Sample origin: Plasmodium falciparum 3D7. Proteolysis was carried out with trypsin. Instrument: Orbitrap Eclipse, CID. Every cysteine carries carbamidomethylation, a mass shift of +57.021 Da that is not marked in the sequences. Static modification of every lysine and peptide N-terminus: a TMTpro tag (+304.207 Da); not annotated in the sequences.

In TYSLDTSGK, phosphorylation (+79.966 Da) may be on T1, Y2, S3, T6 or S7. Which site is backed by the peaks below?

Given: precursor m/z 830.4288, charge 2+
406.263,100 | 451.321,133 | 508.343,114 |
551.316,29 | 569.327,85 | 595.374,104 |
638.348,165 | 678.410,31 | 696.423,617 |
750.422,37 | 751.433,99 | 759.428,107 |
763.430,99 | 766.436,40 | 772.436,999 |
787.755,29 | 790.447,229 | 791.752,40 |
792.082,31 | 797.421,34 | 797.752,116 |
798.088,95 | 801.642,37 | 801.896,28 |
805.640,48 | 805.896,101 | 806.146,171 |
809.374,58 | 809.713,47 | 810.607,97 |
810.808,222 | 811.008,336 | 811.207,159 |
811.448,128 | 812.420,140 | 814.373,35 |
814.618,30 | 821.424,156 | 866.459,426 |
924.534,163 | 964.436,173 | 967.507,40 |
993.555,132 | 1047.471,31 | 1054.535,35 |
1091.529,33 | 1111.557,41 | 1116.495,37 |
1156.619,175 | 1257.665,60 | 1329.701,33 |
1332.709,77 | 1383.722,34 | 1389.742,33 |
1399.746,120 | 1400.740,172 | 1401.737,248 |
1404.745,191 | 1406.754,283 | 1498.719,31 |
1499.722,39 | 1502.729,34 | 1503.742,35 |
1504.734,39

The modified site is S3, giving TYS[+79.9663]LDTSGK. A fit to b(2) at 569.327 and y(7) at 1091.529 is obtained with S3 and not with Y2. ion(s): b(1) at 406.263, b(2) at 569.327 and y(7) at 1091.529 | fits: S3 | does not fit: T1. Localization to S3 is in line with y(4) at 696.423, y(6) at 924.534 and b(5) at 964.436; localization to T6 is not.

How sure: very strong
Peaks accounted for: 406.26 = b(1), 451.32 = y(1), 508.34 = y(2), 551.32 = b(2)-H2O, 569.33 = b(2), 595.37 = y(3), 638.35 = b(3)-H3PO4, 678.41 = y(4)-H2O, 696.42 = y(4), 751.43 = b(4)-H3PO4, 811.45 = y(5), 821.42 = p-H2O^2, 866.46 = b(5)-H3PO4, 924.53 = y(6), 964.44 = b(5), 967.51 = b(6)-H3PO4, 993.56 = y(7)-H3PO4, 1047.47 = b(6)-H2O, 1054.54 = b(7)-H3PO4, 1091.53 = y(7), 1111.56 = b(8)-H3PO4, 1156.62 = y(8)-H3PO4